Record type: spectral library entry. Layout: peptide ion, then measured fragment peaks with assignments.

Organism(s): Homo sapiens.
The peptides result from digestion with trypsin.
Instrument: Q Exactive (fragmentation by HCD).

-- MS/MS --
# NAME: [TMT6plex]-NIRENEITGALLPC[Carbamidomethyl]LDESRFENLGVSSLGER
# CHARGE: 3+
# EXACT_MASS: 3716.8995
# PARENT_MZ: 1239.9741
m/z (Th)	relative abundance	assignment
1234.299	1000	precursor-NH3³⁺
840.419	679	y15²⁺
664.362	664	b10²⁺
720.904	514	b11²⁺
175.119	419	y1
775.897	353	y14²⁺
1031.548	250	y10
777.444	237	b12²⁺
1233.971	234	precursor-H2O³⁺
138.055	234
2039.076	215	b16
1220.300	187
1525.891	180
1083.516	177
2148.012	176	y19-NH3
1553.909	174
628.841	172	b9²⁺
804.418	171	y8
706.905	169
1307.656	149	y12
230.170	135	tag ion
1440.799	134	b11
1228.294	130
1772.403	126	b30²⁺
1225.973	126
1206.631	124
2835.738	121
1758.905	121
1554.882	120
1522.298	118
344.212	117	b1
1344.679	116
204.087	113
831.414	113	y15-H2O²⁺
137.814	112
1160.591	110	y11
1209.633	106
361.182	104	y3
2836.279	104
1412.810	103	a11
985.520	102	b6
2105.984	100
1367.204	99	y25²⁺
648.330	98	y6
493.267	96	b6²⁺
168.065	93
968.496	92	b6-NH3
137.851	67
137.808	66
2169.134	57
1225.292	55
1083.012	55	y19²⁺
1679.856	55
957.536	55	a6
613.399	54	b3
1219.955	54
650.364	54
889.923	52
486.201	52	int. PC[Carbamidomethyl]LD
344.157	51	y3-NH3
258.090	50	int. PC[Carbamidomethyl]
917.509	49	y9
1310.688	49	b10-NH3
1444.259	49
P(correct): 0.99

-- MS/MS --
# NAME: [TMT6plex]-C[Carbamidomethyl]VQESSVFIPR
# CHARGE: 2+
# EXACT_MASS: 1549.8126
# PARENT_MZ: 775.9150
m/z (Th)	relative abundance	assignment
1396.699	1000
230.170	918	tag ion
1395.699	905
390.200	737	b1
255.145	631	y2-NH3
272.171	576	y2
1394.690	548
920.434	399	b6
1019.503	372	b7
362.206	366	a1
120.081	346	imm F
175.119	335	y1
1167.573	335	b8+i
1166.571	327	b8
617.329	312	b3
805.458	266	y7
746.372	251	b4
902.422	244	b6-H2O
1062.559	236	y9
489.269	217	b2
1161.626	206	y10
1026.539	200
1001.493	179	b7-H2O
140.082	165
833.404	164	b5
461.275	160	a2
1322.657	160
373.688	154
934.499	147	y8
451.716	135
1393.695	132
1321.663	131
248.180	130
685.372	128
1378.688	125
287.192	117
767.408	110	precursor-NH3²⁺
186.153	106
822.417	101
158.092	100	y1-NH3
442.710	98
992.510	98
408.199	94
1045.538	94	y9-NH3
892.445	88	a6
1377.688	87
532.291	81
1305.692	55
376.276	54
645.378	54
991.514	54	a7
173.149	52
459.285	51
1279.651	51	b9
309.168	50
532.326	46	y4
428.737	46
766.907	46	precursor-H2O²⁺
400.277	45
188.159	45
504.299	45
368.228	44	y3-NH3
930.470	43
372.281	42
P(correct): 0.99